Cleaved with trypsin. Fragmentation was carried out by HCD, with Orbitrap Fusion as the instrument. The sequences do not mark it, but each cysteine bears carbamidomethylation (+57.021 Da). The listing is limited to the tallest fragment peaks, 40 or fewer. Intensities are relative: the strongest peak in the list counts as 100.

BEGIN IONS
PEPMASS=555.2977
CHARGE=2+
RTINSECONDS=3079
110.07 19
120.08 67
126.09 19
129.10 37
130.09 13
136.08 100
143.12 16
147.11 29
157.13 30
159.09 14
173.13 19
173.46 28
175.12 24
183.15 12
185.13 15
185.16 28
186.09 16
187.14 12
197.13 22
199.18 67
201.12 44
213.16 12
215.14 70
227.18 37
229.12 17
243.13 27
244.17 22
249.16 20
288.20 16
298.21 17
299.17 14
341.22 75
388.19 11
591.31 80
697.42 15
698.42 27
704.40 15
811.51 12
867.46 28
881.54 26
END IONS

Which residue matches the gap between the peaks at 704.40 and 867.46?
Gap 163.06: tyrosine (Y), residue mass 163.06.

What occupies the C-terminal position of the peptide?
K (lysine).

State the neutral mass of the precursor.
M = (m/z − 1.00728) × 2 = 1108.581 Da.

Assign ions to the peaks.
147.11,y1 +K
591.31,y5
704.40,y6 +L
867.46,y7 +Y
243.13,b2 +EI
129.10,y1-H2O
130.09,y1-NH3
388.19,b3-H2O
215.14,a2
120.08,F immonium
136.08,Y immonium

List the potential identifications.
EIYLPAFEK (confidence 99%)

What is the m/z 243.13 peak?
The peak at m/z 243.13 belongs to b2, i.e. the first 2 residues (EI), charge 1+.

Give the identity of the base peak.
That peak, m/z 136.08, is Y immonium: the immonium ion of tyrosine.

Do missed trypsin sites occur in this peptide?
There are none.

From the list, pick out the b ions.
b2.